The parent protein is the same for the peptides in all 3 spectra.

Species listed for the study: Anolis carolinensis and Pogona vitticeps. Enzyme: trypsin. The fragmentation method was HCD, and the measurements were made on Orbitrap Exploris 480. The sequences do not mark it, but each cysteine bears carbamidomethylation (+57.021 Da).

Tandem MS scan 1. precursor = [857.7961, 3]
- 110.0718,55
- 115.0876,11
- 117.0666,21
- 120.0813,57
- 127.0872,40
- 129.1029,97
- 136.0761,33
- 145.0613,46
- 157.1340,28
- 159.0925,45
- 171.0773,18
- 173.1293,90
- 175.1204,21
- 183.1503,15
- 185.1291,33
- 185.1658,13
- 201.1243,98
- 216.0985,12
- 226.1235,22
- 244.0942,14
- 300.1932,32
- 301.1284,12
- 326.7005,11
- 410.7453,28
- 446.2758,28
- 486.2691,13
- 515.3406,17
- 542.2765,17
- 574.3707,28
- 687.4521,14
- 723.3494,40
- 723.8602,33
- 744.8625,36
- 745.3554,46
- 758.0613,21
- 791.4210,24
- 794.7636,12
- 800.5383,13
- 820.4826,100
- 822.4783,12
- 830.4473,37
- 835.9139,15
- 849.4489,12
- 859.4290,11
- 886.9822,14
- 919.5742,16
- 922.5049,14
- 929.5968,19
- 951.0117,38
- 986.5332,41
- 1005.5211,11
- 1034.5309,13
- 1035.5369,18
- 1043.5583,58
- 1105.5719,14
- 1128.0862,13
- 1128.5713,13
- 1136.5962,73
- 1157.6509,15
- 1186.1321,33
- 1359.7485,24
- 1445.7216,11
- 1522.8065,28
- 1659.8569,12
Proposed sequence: SLVWNAGALHYSDEVELIKGLTR
Estimated probability: 99%
Assignments: 175.1204 y1 | 446.2758 y4 | 574.3707 y5 | 687.4521 y6 | 800.5383 y7 | 1359.7485 y12 | 1522.8065 y13 | 1659.8569 y14 | 830.4473 y14 2+ | 886.9822 y15 2+ | 922.5049 y16 2+ | 951.0117 y17 2+ | 986.5332 y18 2+ | 1043.5583 y19 2+ | 1136.5962 y20 2+ | 758.0613 y20 3+ | 1186.1321 y21 2+ | 201.1243 b2 | 300.1932 b3 | 486.2691 b4 | 1034.5309 y19-H2O 2+ | 1128.0862 y20-NH3 2+ | 173.1293 a2 | 157.1340 internal AL-CO | 185.1291 internal AL | 301.1284 internal WN | 110.0718 H immonium | 136.0761 Y immonium | 159.0925 W immonium

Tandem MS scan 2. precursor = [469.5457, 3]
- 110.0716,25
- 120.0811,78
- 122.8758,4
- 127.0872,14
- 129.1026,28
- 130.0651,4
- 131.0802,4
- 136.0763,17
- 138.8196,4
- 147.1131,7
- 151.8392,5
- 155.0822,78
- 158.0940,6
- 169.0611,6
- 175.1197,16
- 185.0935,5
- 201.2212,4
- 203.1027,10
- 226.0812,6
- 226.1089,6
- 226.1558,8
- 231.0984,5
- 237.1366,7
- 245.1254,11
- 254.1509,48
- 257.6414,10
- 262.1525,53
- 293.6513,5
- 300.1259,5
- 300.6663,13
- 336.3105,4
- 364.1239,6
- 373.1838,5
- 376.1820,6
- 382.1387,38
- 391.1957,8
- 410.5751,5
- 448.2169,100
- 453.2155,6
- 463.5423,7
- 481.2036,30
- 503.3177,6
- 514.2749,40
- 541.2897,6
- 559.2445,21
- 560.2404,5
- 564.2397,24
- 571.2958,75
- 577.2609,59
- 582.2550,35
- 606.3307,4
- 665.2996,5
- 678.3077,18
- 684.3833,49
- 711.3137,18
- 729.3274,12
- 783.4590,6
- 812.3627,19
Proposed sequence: DEHVTFTEGESR
Estimated probability: 99%
Assignments: 175.1197 y1 | 262.1525 y2 | 391.1957 y3 | 448.2169 y4 | 577.2609 y5 | 678.3077 y6 | 382.1387 b3 | 481.2036 b4 | 582.2550 b5 | 729.3274 b6 | 158.0940 y1-NH3 | 245.1254 y2-NH3 | 373.1838 y3-H2O | 559.2445 y5-H2O | 364.1239 b3-H2O | 564.2397 b5-H2O | 711.3137 b6-H2O | 812.3627 b7-H2O | 463.5423 prec-H2O 3+ | 203.1027 internal TE-CO | 231.0984 internal TE | 237.1366 internal HV | 110.0716 H immonium | 120.0811 F immonium

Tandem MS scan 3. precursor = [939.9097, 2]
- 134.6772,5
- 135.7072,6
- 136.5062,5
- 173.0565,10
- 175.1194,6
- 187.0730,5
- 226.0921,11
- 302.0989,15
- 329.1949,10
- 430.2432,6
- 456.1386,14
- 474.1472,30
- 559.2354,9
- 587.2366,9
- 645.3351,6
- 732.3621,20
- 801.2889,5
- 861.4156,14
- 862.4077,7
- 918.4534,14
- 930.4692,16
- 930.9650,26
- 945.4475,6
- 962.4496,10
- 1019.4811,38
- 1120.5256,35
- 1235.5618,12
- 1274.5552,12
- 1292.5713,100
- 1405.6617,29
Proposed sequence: GDDGEIGDTGTESNTTGPR
Estimated probability: 99%
Assignments: 175.1194 y1 | 329.1949 y3 | 430.2432 y4 | 645.3351 y6 | 732.3621 y7 | 861.4156 y8 | 962.4496 y9 | 1019.4811 y10 | 1120.5256 y11 | 1235.5618 y12 | 1292.5713 y13 | 1405.6617 y14 | 173.0565 b2 | 474.1472 b5 | 587.2366 b6 | 1274.5552 y13-H2O | 456.1386 b5-H2O | 559.2354 a6 | 187.0730 internal GE | 302.0989 internal DGE

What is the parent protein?
Collagen alpha-1(VI) chain (LOC110091157, A0A6J0VGY4, Pogona vitticeps).

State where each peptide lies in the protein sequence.
SLVWNAGALHYSDEVELIKGLTR (87-109), GDDGEIGDTGTESNTTGPR (548-566), DEHVTFTEGESR (649-660).

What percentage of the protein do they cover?
In residues: 54 of 1017, or 5%.